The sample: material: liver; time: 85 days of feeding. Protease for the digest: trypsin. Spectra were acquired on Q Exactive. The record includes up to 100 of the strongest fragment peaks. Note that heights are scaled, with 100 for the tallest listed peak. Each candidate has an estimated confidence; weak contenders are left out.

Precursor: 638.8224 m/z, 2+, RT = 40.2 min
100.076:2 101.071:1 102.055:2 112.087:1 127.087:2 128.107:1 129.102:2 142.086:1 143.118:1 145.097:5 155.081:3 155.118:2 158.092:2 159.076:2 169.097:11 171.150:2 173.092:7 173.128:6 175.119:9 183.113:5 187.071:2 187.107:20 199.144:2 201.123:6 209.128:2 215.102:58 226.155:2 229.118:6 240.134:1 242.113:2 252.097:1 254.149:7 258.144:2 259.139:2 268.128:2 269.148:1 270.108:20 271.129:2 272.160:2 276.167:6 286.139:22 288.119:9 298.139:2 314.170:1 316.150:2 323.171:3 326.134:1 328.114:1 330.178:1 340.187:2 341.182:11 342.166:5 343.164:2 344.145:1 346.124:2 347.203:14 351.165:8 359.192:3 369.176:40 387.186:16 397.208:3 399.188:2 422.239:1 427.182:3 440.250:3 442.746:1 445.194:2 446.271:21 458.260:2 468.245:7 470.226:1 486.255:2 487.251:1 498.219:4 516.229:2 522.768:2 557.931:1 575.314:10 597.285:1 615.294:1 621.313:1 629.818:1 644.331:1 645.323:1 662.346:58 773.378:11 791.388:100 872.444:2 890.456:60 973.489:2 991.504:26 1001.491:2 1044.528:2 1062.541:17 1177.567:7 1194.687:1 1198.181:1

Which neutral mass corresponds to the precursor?
Mass (neutral) 1275.630 Da, computed as (m/z − 1.00728) × 2.

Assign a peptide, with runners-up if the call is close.
VDATVESEVATR
Posterior probability: 0.99

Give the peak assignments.
175.119 y1
276.167 y2
347.203 y3
446.271 y4
575.314 y5
662.346 y6
791.388 y7
890.456 y8
991.504 y9
1062.541 y10
1177.567 y11
215.102 b2
286.139 b3
387.186 b4
486.255 b5
615.294 b6
158.092 y1-NH3
259.139 y2-NH3
330.178 y3-NH3
644.331 y6-H2O
645.323 y6-NH3
773.378 y7-H2O
872.444 y8-H2O
973.489 y9-H2O
487.251 y9-H2O 2+
1044.528 y10-H2O
522.768 y10-H2O 2+
268.128 b3-H2O
369.176 b4-H2O
468.245 b5-H2O
597.285 b6-H2O
187.107 a2
258.144 a3
359.192 a4
458.260 a5
629.818 p-H2O 2+
145.097 int AT-CO
155.081 int AT-H2O
159.076 int DA-CO
173.092 int AT
173.128 int TV-CO
183.113 int TV-H2O
187.071 int DA
201.123 int TV
229.118 int VE
254.149 int ATV-H2O
270.108 int DAT-H2O
272.160 int ATV
288.119 int DAT
298.139 int VES-H2O
316.150 int VES
328.114 int ESE-H2O
346.124 int ESE
445.194 int VESE
102.055 Imm-E
112.087 Imm-R-NH3

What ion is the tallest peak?
What appears at m/z 791.388 is y7, namely the last 7 residues (ESEVATR), charge 1+.

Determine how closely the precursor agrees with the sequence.
The calculated value is m/z 638.8226, and the resulting error is -0.3 ppm.

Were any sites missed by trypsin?
None were missed.

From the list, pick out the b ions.
b2, b3, b4, b5 and b6.